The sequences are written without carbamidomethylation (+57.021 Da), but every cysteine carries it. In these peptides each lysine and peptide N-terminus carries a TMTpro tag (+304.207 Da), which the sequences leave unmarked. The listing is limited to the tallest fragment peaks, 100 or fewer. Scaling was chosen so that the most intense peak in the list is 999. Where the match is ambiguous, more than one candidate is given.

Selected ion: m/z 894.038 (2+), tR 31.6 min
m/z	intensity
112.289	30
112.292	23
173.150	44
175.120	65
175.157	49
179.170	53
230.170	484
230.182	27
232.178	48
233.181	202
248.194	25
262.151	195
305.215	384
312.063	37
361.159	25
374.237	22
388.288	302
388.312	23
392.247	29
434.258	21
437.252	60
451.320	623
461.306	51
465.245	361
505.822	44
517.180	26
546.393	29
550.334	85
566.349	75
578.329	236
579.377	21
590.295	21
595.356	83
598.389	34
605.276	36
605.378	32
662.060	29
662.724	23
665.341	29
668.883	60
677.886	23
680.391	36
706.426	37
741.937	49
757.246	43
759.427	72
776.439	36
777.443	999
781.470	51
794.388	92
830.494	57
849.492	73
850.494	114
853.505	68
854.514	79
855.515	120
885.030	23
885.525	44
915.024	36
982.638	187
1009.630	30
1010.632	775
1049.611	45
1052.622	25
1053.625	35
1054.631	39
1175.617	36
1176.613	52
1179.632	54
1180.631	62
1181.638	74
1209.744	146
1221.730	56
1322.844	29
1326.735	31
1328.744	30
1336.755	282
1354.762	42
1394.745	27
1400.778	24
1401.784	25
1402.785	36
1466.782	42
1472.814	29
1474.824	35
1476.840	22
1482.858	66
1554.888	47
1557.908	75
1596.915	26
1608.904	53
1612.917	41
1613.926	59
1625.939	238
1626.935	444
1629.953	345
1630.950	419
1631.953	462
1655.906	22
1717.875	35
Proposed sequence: CIKPNDK 99%
Modifications: only the fixed ones | Chemical formula: C60[13C]21H138N14[15N]6O21S | Calculated mass: 1786.0593 Da | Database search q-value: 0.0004 | Measured neutral mass: 1786.061 Da
Labelled peaks: 305.215: intact tag; 437.252: a(1); 451.320: y(1); 465.245: b(1); 550.334: a(2); 566.349: y(2); 578.329: b(2); 605.378: y(5)++; 668.883: b(6)++; 680.391: y(3); 759.427: y(4)-H2O; 777.443: y(4); 885.030: parent-H2O++; 885.525: parent-NH3++; 982.638: a(3); 1010.632: b(3); 1209.744: y(5); 1221.730: b(5); 1336.755: b(6)

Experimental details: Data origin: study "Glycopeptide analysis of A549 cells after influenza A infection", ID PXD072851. Cells lysed in strong lysis buffer, trypsin digestion, TMT labelling, glycopeptide enrichment with phenylboronic acid beads (glyco proteome), off-line pre-fractionation, nano-LC-MS/MS on Orbitrap (Q Exactive Plus / Exploris 480). The sample: organism: Homo sapiens; influenza A virus; strain: A549; material: cells; fraction: F13. Proteins were cut into peptides with trypsin. Fragmented by HCD.